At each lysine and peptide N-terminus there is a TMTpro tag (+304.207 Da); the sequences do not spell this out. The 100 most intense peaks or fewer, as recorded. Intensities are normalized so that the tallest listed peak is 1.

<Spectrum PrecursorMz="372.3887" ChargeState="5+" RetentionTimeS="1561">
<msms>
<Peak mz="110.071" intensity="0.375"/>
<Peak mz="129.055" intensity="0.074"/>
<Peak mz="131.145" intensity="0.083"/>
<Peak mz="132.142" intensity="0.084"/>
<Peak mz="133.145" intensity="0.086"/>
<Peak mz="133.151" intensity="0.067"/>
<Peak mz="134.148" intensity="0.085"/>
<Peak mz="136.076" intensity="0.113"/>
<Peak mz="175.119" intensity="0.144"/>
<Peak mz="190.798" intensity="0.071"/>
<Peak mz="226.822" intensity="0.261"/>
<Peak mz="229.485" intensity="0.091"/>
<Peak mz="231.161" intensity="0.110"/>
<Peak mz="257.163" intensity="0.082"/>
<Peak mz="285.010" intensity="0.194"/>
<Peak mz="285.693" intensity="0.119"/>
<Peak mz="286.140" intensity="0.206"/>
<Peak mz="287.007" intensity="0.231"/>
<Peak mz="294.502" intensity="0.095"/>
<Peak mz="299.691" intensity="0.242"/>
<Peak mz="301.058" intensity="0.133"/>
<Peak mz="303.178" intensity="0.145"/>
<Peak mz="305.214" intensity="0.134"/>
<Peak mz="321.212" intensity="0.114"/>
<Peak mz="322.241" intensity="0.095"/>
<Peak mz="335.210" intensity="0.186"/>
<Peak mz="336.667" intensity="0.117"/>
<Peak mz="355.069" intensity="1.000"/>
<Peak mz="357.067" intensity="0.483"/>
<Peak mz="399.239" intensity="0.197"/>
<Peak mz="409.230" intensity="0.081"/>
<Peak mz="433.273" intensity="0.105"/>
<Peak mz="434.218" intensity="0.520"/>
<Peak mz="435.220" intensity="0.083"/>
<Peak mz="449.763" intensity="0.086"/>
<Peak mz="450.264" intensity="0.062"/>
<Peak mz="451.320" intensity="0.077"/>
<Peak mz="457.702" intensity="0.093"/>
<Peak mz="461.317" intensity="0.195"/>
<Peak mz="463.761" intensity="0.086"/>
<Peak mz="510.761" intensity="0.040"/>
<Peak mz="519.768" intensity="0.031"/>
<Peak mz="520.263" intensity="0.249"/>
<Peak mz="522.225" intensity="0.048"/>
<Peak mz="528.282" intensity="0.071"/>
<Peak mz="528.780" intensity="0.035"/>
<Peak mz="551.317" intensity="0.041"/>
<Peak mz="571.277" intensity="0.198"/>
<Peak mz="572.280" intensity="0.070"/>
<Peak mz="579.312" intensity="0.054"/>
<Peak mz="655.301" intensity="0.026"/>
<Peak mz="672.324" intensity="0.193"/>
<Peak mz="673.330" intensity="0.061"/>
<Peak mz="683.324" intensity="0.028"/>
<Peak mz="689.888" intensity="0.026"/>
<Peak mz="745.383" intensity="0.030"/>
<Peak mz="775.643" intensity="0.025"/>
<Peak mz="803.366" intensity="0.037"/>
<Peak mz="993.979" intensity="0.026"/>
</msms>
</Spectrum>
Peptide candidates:
1. RHAQEEMTHMQR (confidence 99%)
Theoretical neutral mass: 1856.9059 Da; Precursor error: +0.7 ppm; Bonds covered: 11 of 11; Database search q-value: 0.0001; Neutral mass: 1856.907 Da; Residues whose order the peaks leave open: none
What each peak is: 175.119 -> y1+ +R, 303.178 -> y2+ +Q, 434.218 -> y3+ +M, 571.277 -> y4+ +H, 286.140 -> y4++, 672.324 -> y5+ +T, 336.667 -> y5++, 803.366 -> y6+ +M, 461.317 -> b1+ +R, 231.161 -> b1++, 299.691 -> b2++ +H, 335.210 -> b3++ +A, 399.239 -> b4++ +Q, 463.761 -> b5++ +E, 528.282 -> b6++ +E, 655.301 -> y5-NH3+, 457.702 -> y7-H2O++, 522.225 -> y8-H2O++, 519.768 -> b6-NH3++, 110.071 -> H immonium, 305.214 -> tag ion, 131.145 -> reporter, 132.142 -> reporter, 133.145 -> reporter, 133.151 -> reporter, 134.148 -> reporter, 435.220 -> y3+ M+1, 528.780 -> b6++ M+1, 572.280 -> y4+ M+1, 673.330 -> y5+ M+1

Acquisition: Digestion: trypsin. Mass spectrometer used: Orbitrap Fusion Lumos.